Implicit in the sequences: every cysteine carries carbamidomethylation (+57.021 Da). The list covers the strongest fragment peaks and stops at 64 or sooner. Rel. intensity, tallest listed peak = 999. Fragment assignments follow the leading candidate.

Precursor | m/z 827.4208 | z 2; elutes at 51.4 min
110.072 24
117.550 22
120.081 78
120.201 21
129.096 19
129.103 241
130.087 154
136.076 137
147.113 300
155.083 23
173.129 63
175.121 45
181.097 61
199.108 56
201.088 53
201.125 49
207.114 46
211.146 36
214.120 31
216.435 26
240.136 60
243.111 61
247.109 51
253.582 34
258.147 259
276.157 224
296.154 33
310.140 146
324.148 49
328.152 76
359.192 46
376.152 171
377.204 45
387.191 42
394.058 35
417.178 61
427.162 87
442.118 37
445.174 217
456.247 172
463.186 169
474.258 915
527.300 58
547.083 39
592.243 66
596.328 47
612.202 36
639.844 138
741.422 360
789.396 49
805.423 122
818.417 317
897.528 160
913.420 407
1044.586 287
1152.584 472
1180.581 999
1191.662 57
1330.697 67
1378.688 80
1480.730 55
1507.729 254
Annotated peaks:
147.113	y1
276.157	y2
377.204	y3
474.258	y4
741.422	y7
897.528	y8
1044.586	y9
1191.662	y10
596.328	y10 2+
639.844	y11 2+
376.152	b3
463.186	b4
913.420	b7
1180.581	b10
1378.688	b12
1507.729	b13
129.103	y1-H2O
130.087	y1-NH3
258.147	y2-H2O
359.192	y3-H2O
456.247	y4-H2O
445.174	b4-H2O
592.243	b5-H2O
247.109	a2
1152.584	a10
818.417	precursor-H2O 2+
155.083	internal-PG
181.097	internal-PT-H2O
199.108	internal-PT
211.146	internal-LP
310.140	internal-PTE-H2O
328.152	internal-PTE
120.081	F immonium
136.076	Y immonium
Top hit: (-17.03)-QYTSFFRPGLPTEK - 99%
Formula: C78H112N18O22
Precursor error: +4.3 ppm
Explained intensity: 85%
Cleavages seen: 9 of 13
Source protein: Spermine oxidase (SMOX, Q9NWM0)
Protein positions: 340-353
Taxon: Homo sapiens

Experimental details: The sample was sourced from Homo sapiens. Cleavage enzyme: trypsin. How were the ions fragmented? By HCD.